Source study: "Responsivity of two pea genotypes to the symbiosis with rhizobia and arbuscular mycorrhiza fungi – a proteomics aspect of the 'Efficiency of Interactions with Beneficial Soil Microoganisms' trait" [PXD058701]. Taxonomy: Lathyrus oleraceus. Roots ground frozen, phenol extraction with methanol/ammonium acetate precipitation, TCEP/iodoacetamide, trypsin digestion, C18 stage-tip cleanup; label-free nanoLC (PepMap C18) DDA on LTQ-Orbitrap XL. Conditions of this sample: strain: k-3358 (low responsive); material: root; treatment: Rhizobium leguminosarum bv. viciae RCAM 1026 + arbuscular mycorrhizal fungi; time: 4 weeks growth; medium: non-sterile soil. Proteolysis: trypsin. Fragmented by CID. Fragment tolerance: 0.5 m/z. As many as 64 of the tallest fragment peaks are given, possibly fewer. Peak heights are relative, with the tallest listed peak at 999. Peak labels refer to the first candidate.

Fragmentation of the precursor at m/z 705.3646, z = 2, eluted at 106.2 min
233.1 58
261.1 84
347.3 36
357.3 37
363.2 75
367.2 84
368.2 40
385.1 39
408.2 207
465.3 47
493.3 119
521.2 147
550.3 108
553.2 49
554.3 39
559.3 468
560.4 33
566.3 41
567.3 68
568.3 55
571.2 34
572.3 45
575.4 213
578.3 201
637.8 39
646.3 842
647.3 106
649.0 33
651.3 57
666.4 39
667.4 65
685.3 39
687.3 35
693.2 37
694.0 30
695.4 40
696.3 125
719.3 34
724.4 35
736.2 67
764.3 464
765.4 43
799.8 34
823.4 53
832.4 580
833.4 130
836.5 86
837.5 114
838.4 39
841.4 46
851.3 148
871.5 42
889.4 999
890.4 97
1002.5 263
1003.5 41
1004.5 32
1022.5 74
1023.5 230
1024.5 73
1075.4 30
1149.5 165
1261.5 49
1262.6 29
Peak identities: a2 at 233.1, b2 at 261.1, b3 at 408.2, a4 at 493.3, b4 at 521.2, a5 at 550.3, y5 at 559.3, y10^2 at 575.4, b5 at 578.3, y6 at 646.3, y6 M+1 at 647.3, prec-H2O^2 at 696.3, b6 at 764.3, b6 M+1 at 765.4, a7 at 823.4, y7 at 832.4, b7 at 851.3, y8 at 889.4, y8 M+1 at 890.4, y9 at 1002.5, y9 M+1 at 1003.5, y10 at 1149.5
Interpretation: IFFIGWSPDTAR, probability 99%
Modified residues: none | Explained intensity: 71% | Bond coverage: 6 of 11 | Source protein: Actin-depolymerizing factor 2 (KIW84_014675, A0A9D5BNR1) | Observed mass: 1408.715 Da | Order not shown by the fragments: I1-F2, P8-R12